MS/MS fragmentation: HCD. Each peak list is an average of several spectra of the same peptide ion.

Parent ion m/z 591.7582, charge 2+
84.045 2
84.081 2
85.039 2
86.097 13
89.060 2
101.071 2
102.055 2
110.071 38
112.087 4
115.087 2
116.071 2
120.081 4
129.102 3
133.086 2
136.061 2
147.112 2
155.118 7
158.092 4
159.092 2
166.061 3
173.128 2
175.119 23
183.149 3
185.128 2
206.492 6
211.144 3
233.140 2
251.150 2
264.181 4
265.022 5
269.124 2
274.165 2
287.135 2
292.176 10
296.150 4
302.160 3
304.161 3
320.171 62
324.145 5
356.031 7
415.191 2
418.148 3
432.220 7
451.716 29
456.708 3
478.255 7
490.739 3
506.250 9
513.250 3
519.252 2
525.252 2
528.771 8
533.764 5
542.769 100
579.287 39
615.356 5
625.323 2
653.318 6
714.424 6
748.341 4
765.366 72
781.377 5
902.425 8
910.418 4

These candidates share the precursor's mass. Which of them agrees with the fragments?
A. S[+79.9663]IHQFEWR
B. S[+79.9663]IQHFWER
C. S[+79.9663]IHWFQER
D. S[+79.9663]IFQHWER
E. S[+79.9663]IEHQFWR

Choose C, S[+79.9663]IHWFQER. How many b and y ions does each candidate match? 5 for A, 4 for B, 8 for C, 4 for D and 3 for E.

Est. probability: 0.99
Matched peaks: 175.12 (y1), 304.16 (y2), 432.22 (y3), 579.29 (y4), 765.37 (y5), 902.43 (y6), 451.72 (y6++), 418.15 (b3), 158.09 (y1-NH3), 287.14 (y2-NH3), 415.19 (y3-NH3), 748.34 (y5-NH3), 320.17 (b3-H3PO4), 506.25 (b4-H3PO4), 653.32 (b5-H3PO4), 781.38 (b6-H3PO4), 910.42 (b7-H3PO4), 542.77 (precursor-H3PO4++), 251.15 (internal-IH), 296.15 (internal-HW-CO), 324.15 (internal-HW), 84.05 (immonium E-H2O), 86.10 (immonium L/I), 101.07 (immonium Q), 102.06 (immonium E), 110.07 (immonium H), 112.09 (immonium R-NH3), 120.08 (immonium F), 159.09 (immonium W)